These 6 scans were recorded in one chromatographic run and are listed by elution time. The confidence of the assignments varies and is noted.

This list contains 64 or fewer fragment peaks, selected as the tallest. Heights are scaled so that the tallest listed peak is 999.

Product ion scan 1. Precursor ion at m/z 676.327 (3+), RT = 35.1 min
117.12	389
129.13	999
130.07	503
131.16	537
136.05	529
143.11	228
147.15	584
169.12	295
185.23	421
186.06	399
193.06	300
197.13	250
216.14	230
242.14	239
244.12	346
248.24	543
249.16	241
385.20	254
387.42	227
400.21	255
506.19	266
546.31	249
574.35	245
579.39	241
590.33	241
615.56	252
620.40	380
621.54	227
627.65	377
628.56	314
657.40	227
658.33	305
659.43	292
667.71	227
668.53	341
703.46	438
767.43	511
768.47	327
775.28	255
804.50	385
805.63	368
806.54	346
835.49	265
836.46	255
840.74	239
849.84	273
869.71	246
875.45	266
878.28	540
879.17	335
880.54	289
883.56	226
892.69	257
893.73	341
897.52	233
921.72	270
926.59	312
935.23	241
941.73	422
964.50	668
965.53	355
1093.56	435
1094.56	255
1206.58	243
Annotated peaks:
y1+	147.15
y2+	248.24
y6+	620.40
y7+	767.43
y8+	880.54
y16++	849.84
y17++	878.28
y18++	935.23
b11++	574.35
y1-H2O+	129.13
y5-NH3+	546.31
b4-NH3+	400.21
a1+	131.16
a6+	590.33
y7+ iso1	768.47
Putative IDs:
- [Carbamidomethyl]-TNGSSNNETGKIFGSLDTK (0.65)
- TNGSSNNE[Carbamidomethyl]TGKIFGSLDTK (0.05)

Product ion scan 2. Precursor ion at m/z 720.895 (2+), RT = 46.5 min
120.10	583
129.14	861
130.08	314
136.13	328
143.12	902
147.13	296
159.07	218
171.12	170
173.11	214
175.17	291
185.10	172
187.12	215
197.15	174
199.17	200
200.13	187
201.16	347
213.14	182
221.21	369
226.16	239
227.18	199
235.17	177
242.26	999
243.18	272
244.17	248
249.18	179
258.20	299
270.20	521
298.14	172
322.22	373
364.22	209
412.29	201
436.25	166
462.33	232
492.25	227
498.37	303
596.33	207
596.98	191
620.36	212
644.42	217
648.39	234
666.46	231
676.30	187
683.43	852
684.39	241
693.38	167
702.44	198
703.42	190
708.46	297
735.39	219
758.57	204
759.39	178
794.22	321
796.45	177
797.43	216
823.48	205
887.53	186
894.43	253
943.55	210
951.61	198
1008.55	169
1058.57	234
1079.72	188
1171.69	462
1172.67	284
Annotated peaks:
y1+	147.13
y6+	683.43
y7+	796.45
y8+	943.55
y9+	1058.57
y10+	1171.69
b1+	171.12
b2+	270.20
b4+	498.37
b6+	758.57
y1-H2O+	129.14
b8-H2O+	951.61
a1+	143.12
a2+	242.26
imm. F	120.10
y6+ iso1	684.39
y10+ iso1	1172.67
Putative IDs:
- [Carbamidomethyl]-IVLDFIPNHTSK (0.75)

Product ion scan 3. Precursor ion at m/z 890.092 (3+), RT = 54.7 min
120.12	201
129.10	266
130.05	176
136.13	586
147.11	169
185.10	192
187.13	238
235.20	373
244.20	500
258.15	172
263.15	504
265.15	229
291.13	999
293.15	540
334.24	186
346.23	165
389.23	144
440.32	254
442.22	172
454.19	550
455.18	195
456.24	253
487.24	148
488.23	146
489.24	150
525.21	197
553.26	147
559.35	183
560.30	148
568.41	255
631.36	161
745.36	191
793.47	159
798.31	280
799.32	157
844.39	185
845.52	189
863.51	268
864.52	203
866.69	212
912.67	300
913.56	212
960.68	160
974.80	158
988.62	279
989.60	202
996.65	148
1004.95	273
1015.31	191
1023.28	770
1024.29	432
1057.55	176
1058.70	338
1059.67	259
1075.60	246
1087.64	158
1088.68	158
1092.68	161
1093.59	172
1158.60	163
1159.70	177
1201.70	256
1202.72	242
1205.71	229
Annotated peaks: no assignments
Putative IDs: no reliable match

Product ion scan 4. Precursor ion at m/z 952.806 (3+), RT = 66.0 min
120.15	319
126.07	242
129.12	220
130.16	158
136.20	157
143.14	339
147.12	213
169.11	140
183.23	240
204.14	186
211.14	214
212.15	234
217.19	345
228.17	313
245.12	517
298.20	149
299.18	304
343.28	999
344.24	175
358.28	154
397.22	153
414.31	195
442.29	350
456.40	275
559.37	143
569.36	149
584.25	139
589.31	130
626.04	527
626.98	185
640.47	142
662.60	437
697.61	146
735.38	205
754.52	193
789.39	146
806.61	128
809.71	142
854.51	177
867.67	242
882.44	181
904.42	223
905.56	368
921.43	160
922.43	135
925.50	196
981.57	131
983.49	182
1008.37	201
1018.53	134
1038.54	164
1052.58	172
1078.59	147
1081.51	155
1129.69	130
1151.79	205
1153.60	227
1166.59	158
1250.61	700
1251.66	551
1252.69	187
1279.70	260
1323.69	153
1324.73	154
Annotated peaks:
y1+	147.12
y7+	854.51
y8+	983.49
y10+	1153.60
y11+	1250.61
y11++	626.04
b2+	228.17
b3+	343.28
b4+	442.29
b5+	589.31
b10++	569.36
b12+	1323.69
b12++	662.60
y1-H2O+	129.12
y2-NH3+	217.19
y5-H2O+	559.37
y9-H2O+	1078.59
b8-NH3+	882.44
b9-H2O+	1018.53
a1+	143.14
a4+	414.31
imm. F	120.15
imm. Y	136.20
y11+ iso1	1251.66
b12+ iso1	1324.73
Putative IDs:
- [Carbamidomethyl]-LGDVFPVNHTADVAIPGLENYDDLSK (0.40)

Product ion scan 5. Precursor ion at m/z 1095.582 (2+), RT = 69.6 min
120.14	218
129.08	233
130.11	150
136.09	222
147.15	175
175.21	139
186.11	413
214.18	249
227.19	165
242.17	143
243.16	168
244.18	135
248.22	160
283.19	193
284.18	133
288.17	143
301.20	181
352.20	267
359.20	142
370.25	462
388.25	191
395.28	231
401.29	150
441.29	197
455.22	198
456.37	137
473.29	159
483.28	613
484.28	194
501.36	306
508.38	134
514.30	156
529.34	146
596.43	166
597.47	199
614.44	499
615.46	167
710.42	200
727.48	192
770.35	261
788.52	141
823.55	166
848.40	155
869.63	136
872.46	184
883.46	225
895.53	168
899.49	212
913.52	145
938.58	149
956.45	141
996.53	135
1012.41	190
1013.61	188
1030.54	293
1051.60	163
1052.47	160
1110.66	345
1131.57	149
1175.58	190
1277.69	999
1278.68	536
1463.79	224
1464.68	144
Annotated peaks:
y1+	147.15
y2+	248.22
y3+	395.28
y4+	508.38
y6+	823.55
y7+	938.58
y10+	1277.69
y11+	1463.79
b2+	214.18
b3+	301.20
b4+	388.25
b5+	501.36
b6+	614.44
b7+	727.48
b8+	913.52
y1-H2O+	129.08
b3-H2O+	283.19
b4-H2O+	370.25
b5-H2O+	483.28
b6-H2O+	596.43
b8-H2O+	895.53
a2+	186.11
a5+	473.29
imm. F	120.14
b5-H2O+ iso1	484.28
b6+ iso1	615.46
y10+ iso1	1278.68
y11+ iso1	1464.68
Putative IDs:
- [Carbamidomethyl]-GVSSIILWPNKDWELFTK (0.70)

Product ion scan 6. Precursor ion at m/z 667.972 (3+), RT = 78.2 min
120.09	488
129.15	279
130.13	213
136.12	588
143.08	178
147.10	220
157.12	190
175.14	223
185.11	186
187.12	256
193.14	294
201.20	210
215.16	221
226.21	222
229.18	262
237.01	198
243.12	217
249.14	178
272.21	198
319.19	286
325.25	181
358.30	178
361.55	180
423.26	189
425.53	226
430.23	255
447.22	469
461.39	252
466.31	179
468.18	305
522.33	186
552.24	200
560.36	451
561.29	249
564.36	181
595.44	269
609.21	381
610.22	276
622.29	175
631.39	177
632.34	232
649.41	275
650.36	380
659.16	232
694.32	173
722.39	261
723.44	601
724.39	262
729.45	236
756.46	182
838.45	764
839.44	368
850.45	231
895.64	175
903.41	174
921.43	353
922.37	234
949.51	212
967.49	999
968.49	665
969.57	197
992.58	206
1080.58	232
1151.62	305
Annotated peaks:
y1+	175.14
y3+	319.19
y4+	447.22
y5+	560.36
y6+	723.44
y7+	838.45
y8+	967.49
y9+	1080.58
y10+	1151.62
b3+	423.26
b4+	552.24
b5+	609.21
b6+	722.39
b7+	850.45
b8+	921.43
b8++	461.39
y1-H2O+	157.12
y2-NH3+	215.16
y4-NH3+	430.23
y8-H2O+	949.51
b8-H2O+	903.41
a6+	694.32
imm. F	120.09
imm. Y	136.12
y6+ iso1	724.39
y7+ iso1	839.44
b8+ iso1	922.37
y8+ iso1	968.49
Putative IDs:
- C[Carbamidomethyl]DFEGLQAIEDYLQSGR via the M+1 peak (0.99)
Mods: carbamidomethylation on C1 | Monoisotopic mass: 1999.8946 Da | Backbone bonds with an ion: 13 of 16 | Protein: GST C-terminal domain-containing protein (A0A913XX41)

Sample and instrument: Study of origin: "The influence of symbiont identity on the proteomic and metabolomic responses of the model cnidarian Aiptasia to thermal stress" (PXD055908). The sample was prepared from Exaiptasia diaphana. Digested with trypsin. How were the spectra acquired? On Orbitrap Fusion Lumos, using HCD. Expect fragment mass errors of up to 0.5 m/z.